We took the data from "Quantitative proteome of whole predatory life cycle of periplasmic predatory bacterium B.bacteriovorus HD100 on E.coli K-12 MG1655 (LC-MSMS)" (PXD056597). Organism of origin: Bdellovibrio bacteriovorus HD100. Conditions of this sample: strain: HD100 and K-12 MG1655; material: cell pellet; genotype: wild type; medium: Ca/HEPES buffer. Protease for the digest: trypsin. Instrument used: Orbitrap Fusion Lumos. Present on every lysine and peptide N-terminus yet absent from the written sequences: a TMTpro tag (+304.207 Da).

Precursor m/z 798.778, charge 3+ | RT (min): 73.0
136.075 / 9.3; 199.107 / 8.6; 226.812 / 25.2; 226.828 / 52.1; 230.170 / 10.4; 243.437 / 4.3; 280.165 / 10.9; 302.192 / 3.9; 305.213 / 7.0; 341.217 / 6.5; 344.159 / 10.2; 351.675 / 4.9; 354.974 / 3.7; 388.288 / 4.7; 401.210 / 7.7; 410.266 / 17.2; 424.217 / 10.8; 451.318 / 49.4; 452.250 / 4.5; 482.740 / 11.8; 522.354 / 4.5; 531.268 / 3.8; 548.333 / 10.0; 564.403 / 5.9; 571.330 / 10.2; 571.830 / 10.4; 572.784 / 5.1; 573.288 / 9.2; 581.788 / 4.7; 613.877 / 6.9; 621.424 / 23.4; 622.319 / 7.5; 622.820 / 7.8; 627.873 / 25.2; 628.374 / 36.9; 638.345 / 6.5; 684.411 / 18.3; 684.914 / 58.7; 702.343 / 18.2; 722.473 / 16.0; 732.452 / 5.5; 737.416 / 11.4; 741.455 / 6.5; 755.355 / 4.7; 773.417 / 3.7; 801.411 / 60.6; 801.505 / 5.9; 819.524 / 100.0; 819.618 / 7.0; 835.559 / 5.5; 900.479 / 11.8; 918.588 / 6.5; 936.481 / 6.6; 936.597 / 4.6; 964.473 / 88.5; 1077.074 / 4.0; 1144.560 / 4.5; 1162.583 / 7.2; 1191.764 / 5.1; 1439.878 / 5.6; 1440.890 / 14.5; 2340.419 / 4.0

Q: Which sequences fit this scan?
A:
1. M[Oxidation]SYVYPTVGSAVPTGIK (99%)

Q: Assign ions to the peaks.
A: imm. Y at 136.08 | int PT at 199.11 | whole tag at 305.21 | y5++ at 410.27 | y1 at 451.32 | b1 at 452.25 | y2 at 564.40 | y3 at 621.42 | b3-CH4SO at 638.35 | b3 at 702.34 | y4 at 722.47 | b4-CH4SO at 737.42 | a4 at 773.42 | b4 at 801.41 | y5-H2O at 801.51 | y5 at 819.52 | b5-CH4SO at 900.48 | y6 at 918.59 | a5 at 936.48 | b5 at 964.47 | b7-H2O at 1144.56 | b7 at 1162.58

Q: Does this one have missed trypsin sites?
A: Missed sites: 0.